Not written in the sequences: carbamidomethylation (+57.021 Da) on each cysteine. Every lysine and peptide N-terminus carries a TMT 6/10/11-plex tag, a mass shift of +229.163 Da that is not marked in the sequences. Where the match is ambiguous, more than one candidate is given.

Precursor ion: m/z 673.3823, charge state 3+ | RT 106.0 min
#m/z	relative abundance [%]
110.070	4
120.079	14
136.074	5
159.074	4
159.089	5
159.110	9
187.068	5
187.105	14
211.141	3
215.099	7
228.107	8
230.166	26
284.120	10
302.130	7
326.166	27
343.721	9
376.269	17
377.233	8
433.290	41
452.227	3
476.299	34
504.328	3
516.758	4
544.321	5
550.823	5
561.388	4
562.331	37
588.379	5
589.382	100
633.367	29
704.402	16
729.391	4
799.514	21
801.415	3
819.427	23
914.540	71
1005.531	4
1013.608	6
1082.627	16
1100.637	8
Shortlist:
- FVLPLDVSVDAAEGK (99%)
Modifications: only the fixed ones | Molecular formula: C87[13C]8H154N18[15N]2O27 | Matched intensity: 91% | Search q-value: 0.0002 | Protein: Carotenoid-cleaving dioxygenase, mitochondrial (Bco2, Q99NF1) | Order not fixed by the main ion series: P4-L5
Peak labels: 376.269 [y1], 433.290 [y2], 562.331 [y3], 633.367 [y4], 704.402 [y5], 819.427 [y6], 1005.531 [y8], 377.233 [b1], 476.299 [b2], 589.382 [b3], 799.514 [b5], 914.540 [b6], 1013.608 [b7], 1100.637 [b8], 544.321 [y3-H2O], 801.415 [y6-H2O], 1082.627 [b8-H2O], 561.388 [a3], 159.074 [DA-CO internal], 159.110 [VS-CO internal], 187.068 [DA internal], 187.105 [VS internal], 211.141 [LP internal], 215.099 [DV internal], 284.120 [DVS-H2O internal], 302.130 [DVS internal], 326.166 [PLD internal], 120.079 [immonium F], 230.166 [intact tag]

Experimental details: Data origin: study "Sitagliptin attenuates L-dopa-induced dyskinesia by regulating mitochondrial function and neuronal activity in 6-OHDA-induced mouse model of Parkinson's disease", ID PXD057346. The analysed material came from Mus musculus. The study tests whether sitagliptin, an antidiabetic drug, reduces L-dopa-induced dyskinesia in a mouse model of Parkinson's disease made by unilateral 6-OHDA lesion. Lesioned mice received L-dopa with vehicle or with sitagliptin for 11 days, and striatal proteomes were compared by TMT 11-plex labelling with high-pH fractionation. The sample: run type: fraction series; material: striatum; mixed conditions: vehicle + L-dopa and sitagliptin + L-dopa; fraction: fraction 09. Digestion of the proteins employed trypsin. The instrument in this experiment was Orbitrap Exploris 240; ions were fragmented by HCD.